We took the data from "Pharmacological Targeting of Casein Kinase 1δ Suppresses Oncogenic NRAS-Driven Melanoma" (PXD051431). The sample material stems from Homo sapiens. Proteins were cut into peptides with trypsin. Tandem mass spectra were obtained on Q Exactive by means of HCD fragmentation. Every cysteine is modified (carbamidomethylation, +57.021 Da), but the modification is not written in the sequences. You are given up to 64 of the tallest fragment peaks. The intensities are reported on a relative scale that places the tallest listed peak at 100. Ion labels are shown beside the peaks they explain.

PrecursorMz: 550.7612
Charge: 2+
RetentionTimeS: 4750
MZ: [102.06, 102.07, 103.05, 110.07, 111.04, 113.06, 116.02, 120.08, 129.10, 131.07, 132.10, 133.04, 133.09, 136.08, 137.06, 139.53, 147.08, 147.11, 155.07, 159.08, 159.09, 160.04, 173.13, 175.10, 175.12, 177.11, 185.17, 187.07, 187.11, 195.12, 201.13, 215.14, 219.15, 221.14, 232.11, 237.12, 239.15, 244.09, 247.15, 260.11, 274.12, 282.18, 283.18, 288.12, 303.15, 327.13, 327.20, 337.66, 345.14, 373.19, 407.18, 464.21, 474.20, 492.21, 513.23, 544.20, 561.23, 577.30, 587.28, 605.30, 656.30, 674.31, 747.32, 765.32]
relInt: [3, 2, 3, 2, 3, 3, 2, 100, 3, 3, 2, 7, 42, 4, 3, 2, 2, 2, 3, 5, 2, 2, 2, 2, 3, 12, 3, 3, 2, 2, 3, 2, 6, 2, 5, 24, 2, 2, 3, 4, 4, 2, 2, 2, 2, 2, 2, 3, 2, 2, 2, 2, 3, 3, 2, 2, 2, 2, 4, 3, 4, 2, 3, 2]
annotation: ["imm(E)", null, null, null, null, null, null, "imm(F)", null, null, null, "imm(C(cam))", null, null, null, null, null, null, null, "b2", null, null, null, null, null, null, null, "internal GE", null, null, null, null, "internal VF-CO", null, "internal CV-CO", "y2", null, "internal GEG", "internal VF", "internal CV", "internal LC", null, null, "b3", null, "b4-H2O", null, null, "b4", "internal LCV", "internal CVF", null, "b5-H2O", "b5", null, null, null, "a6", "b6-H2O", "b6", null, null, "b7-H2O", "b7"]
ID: TGEGFLCVFA (prob. 0.99)
Precursor mass error: +6.4 ppm | Matched intensity: 59% | Cleavages seen: 7 of 9 | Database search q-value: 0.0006 | Precursor neutral mass: 1099.508 Da | Termini: one end was not made by the enzyme | Order taken from the database: T1-G2, F9-A10